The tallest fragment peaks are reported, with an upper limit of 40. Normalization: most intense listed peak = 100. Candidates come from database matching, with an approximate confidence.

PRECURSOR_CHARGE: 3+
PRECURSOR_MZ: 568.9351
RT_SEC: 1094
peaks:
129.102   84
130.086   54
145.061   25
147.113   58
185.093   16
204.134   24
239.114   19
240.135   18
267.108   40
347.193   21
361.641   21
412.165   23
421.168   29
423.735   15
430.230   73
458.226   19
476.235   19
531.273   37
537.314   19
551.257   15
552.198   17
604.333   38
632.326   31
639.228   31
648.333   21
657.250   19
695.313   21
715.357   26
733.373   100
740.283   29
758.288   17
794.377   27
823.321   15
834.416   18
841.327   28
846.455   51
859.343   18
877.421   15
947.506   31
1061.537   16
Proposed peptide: HEESSSTTLEKEAEK (99%)
PTMs: none; Theoretical neutral mass: 1703.7850 Da; Bond coverage: 9 of 14; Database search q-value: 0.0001; Precursor neutral mass: 1703.783 Da
Ions assigned:
129.102: y1-H2O
130.086: y1-NH3
147.113: y1
239.114: a2
267.108: b2
347.193: y3
421.168: b8-H2O 2+
423.735: y7 2+
458.226: y4-H2O
476.235: y4
552.198: b5-H2O
604.333: y5
639.228: b6-H2O
657.250: b6
715.357: y6-H2O
733.373: y6
740.283: b7-H2O
758.288: b7
841.327: b8-H2O
846.455: y7
859.343: b8
947.506: y8

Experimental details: Experimental condition: organism: Metallosphaera javensis; material: whole cells; treatment: none (host monoculture). Proteolytic enzyme: trypsin. Tandem mass spectra were obtained on Orbitrap Exploris 480 by means of HCD fragmentation.